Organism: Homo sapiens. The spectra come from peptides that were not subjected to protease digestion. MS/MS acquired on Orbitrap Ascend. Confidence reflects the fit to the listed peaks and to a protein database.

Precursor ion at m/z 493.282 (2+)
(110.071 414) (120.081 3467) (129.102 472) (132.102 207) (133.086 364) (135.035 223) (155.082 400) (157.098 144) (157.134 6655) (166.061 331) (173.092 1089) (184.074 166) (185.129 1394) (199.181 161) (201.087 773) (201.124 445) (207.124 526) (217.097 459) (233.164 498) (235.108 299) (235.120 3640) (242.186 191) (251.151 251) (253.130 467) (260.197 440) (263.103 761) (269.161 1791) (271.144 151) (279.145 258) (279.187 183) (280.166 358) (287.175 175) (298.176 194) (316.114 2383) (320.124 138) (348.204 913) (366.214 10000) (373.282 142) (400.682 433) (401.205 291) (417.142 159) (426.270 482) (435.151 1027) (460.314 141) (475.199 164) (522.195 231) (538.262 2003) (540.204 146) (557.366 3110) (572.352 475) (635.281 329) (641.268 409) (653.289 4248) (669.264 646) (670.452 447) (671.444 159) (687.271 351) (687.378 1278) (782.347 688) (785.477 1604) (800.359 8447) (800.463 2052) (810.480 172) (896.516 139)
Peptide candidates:
  AEDIPSLKL [99%]
Modifications: none
Calculated monoisotopic mass: 984.5492 Da
Cleavages seen: 7 of 8
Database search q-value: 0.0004
Taxon: Homo sapiens
Stretches of unproven order: A1-E2
Peaks accounted for:
132.10	y1
173.09	a2
201.09	b2
242.19	y2-18
260.20	y2
279.19	y5^2+
316.11	b3
373.28	y3
460.31	y4
557.37	y5
670.45	y6
785.48	y7
896.52	y8-18
Likely also present: ALFDGDPHL [z=2] - b2 185.13, y2 269.16, y3 366.21, y5 538.26, y6 653.29, y7 800.36